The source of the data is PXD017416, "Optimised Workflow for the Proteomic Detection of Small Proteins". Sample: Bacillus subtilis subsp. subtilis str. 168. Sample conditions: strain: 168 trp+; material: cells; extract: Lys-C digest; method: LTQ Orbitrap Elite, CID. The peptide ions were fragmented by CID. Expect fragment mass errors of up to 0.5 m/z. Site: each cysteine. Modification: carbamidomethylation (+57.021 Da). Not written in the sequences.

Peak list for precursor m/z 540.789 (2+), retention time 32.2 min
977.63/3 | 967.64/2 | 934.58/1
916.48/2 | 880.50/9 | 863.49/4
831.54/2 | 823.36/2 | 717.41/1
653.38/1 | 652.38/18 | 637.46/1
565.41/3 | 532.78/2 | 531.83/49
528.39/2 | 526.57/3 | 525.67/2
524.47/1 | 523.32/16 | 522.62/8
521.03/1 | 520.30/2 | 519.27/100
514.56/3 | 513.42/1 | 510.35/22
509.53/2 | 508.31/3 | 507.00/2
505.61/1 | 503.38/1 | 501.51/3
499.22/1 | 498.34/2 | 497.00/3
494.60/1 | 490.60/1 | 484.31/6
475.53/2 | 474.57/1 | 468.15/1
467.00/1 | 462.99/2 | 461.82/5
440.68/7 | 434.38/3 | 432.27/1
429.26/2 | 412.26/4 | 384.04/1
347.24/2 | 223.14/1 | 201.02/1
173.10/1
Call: LSGK[Carbamyl]SMSSIK
Match confidence: probable
Elemental formula: C44H81N13O16S | Monoisotopic mass: 1079.5645 Da | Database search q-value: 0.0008 | Protein match: Bifunctional malic/malolactic enzyme (ytsJ, O34962) | Residues: 177-186 | Order taken from the database: G3-K4, S8-K10
Annotation:
347.24 y3
434.38 y4
565.41 y5
652.38 y6
880.50 y8
967.64 y9
484.31 y9(2+)
429.26 b4
863.49 y8-NH3
531.83 prec-H2O(2+)
653.38 y6 iso1